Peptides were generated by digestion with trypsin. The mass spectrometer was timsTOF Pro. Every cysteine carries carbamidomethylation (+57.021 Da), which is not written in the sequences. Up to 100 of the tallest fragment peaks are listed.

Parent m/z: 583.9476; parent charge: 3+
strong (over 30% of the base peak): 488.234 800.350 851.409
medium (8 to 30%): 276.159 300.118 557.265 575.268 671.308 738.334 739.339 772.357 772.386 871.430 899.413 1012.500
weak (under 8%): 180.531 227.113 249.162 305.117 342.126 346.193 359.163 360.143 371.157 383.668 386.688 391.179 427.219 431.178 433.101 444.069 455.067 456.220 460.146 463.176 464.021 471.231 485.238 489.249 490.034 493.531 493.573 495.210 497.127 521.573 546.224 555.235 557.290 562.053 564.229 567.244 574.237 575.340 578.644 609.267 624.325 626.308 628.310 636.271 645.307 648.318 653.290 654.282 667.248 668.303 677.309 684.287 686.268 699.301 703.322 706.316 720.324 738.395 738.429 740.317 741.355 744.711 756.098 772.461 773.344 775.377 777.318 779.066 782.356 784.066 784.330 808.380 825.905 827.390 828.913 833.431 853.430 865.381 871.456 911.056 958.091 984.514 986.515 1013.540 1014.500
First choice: TSRPDNEVIYSPDEK
Estimated confidence: 0.99
Could also be: none
PTMs: none | Backbone bonds with an ion: 9 of 14 | Source protein: Transketolase (tktb, A0A8C9ZAL0)
Labelled peaks: 800.350 -> b7; 488.234 -> y4; 851.409 -> y7; 772.357 -> y13-H2O^2+; 557.265 -> b5; 671.308 -> b6; 300.118 -> internal-SPD; 575.268 -> y5; 738.334 -> y6; 1012.500 -> b9; 899.413 -> b8; 391.179 -> y3; 456.220 -> internal-SRPD; 653.290 -> b6-H2O; 703.322 -> y12^2+; 654.282 -> b6-NH3; 720.324 -> y6-H2O; 555.235 -> internal-PDNEV; 342.126 -> internal-PDE